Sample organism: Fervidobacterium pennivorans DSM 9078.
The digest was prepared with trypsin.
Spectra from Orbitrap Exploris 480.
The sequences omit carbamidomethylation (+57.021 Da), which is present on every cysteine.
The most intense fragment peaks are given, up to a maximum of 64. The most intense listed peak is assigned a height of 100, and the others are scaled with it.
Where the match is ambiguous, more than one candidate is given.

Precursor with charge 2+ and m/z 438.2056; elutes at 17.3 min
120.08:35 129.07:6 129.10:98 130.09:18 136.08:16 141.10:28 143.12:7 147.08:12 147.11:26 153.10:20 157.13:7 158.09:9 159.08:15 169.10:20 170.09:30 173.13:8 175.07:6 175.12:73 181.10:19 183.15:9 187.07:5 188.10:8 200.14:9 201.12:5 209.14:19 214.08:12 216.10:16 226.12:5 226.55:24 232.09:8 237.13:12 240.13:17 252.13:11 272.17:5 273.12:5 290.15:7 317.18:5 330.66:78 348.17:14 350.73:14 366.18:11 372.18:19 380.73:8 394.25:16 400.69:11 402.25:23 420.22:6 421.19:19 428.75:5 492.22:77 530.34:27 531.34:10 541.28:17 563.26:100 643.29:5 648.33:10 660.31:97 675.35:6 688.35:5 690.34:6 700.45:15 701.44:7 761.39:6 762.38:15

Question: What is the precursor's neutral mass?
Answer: 874.397 Da [(m/z − 1.00728) × 2].

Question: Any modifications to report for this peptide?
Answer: No, there is none to report.

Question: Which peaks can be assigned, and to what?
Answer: y1 (175.12) | y2 (290.15) | y3 (421.19) | y4 (492.22) | y5 (563.26) | y6 (660.31) | y6^2 (330.66) | b3 (216.10) | y1-17 (158.09) | y2-17 (273.12) | y6-17 (643.29) | y7-18^2 (372.18) | y8-18^2 (400.69) | b5-18 (366.18) | a3 (188.10) | int. PA-28 (141.10) | int. GT (159.08) | int. PA (169.10) | int. PAA (240.13)

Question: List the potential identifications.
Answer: GGTPAAMDR (confidence 99%)

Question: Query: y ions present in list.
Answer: y1, y2, y3, y4, y5 and y6.

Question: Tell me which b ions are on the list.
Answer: b3.

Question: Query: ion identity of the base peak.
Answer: For m/z 563.26, the assignment is y5: the last 5 residues (AAMDR), charge 1+.